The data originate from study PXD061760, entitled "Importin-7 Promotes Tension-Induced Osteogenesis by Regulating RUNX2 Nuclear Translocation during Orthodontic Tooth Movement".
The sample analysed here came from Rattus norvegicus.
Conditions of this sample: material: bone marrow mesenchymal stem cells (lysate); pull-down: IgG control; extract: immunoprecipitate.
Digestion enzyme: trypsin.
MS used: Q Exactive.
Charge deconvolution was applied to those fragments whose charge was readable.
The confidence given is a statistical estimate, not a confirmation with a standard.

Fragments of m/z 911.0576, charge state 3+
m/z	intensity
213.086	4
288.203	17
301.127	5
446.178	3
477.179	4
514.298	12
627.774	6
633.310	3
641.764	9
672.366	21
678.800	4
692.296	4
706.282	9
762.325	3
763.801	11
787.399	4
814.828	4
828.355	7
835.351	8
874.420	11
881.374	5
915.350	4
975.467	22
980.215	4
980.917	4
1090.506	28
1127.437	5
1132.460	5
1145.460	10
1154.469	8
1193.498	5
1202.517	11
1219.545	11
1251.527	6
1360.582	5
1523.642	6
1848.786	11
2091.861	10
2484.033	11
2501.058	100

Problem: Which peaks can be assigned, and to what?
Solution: y2+ +LR (288.203), y4+ +PE (514.298), y6+ +SA (672.366), y7+ +D (787.399), y8+ +S (874.420), y9+ +T (975.467), y10+ +D (1090.506), y11+ +E (1219.545), y12++ +H (678.800), y17++ (881.374), y18+ +S (1848.786), y20+ +DQ (2091.861), y23++ +PSQ (1202.517), y24+ +P (2501.058), y22-NH3++ (1145.460), y23-H2O++ (1193.498), y24-NH3+ (2484.033), b2-H2O+ (213.086)

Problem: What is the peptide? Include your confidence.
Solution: ETPPSQDQSGSSSSHEDTSDSAPELR
Estimated probability: 0.99

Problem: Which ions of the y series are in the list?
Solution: y2, y4, y6, y7, y8, y9, y10, y11, y12, y17, y18, y20, y23 and y24.

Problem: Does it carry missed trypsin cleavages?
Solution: Missed cleavages: none.

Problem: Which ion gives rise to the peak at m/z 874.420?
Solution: m/z 874.420 is y8+: the last 8 residues (SDSAPELR), charge 1+.

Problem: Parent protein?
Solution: Signal-induced proliferation-associated protein 1 (Sipa1, Q6I7S1), residues 872 to 897 (other genes whose proteins hold it: 1).